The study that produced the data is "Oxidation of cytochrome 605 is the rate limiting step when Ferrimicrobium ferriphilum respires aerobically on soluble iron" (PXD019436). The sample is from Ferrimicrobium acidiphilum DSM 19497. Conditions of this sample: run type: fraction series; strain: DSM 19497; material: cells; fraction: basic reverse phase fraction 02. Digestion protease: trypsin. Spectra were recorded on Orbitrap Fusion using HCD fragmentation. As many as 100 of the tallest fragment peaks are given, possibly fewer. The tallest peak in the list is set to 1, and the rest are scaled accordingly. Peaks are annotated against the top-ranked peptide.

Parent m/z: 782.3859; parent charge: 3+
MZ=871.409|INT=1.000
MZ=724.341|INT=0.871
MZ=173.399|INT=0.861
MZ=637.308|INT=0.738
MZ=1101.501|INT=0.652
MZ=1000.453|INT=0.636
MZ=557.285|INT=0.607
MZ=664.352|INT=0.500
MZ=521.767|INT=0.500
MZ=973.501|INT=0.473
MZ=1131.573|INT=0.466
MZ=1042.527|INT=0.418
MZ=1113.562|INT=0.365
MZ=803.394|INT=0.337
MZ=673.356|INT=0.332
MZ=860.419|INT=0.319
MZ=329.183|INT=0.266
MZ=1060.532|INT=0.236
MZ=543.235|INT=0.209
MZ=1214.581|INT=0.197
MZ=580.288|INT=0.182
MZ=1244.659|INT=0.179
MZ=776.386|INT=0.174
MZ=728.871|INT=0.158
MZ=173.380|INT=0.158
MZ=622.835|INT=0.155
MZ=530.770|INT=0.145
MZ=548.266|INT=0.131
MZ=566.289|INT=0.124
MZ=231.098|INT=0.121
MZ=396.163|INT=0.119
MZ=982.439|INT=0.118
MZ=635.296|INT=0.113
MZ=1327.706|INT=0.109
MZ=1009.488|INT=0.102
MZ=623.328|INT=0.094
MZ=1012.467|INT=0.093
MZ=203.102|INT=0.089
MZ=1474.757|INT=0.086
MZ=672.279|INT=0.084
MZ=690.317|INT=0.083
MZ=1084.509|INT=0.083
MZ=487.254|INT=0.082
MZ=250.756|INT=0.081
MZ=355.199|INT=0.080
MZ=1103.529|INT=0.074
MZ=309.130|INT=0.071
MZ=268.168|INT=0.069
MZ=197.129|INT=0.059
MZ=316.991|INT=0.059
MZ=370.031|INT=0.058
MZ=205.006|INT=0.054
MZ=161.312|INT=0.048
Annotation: {"329.183": "y4+", "580.288": "y7+", "637.308": "y8+", "724.341": "y9+", "871.409": "y10+", "1000.453": "y11+", "1101.501": "y12+", "1214.581": "y13+", "690.317": "b7+", "803.394": "b8+", "860.419": "b9+", "973.501": "b10+", "1060.532": "b11+", "1131.573": "b12+", "1244.659": "b13+", "1474.757": "b15+", "982.439": "y11-H2O+", "1042.527": "b11-H2O+", "1113.562": "b12-H2O+", "1327.706": "b14-H2O+", "776.386": "p-H2O+++", "203.102": "internal-TE-CO", "231.098": "internal-TE", "309.130": "internal-GGGH"}
Candidate: APSGTEFLGLSALTEFSGGGHPAAA (prob. 0.98)
PTMs: none | Molecular formula: C104H157N27O35 | Precursor error: +1.0 ppm | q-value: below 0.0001 | From protein: Lipoprotein LpqB (FEAC_19450, A0A0D8FST7) | Protein positions: 232-256 | Species: Ferrimicrobium acidiphilum | Observed mass: 2344.136 Da | Termini: one end was not made by the enzyme | Order not shown by the fragments: A1-F7, G19-H21, P22-A25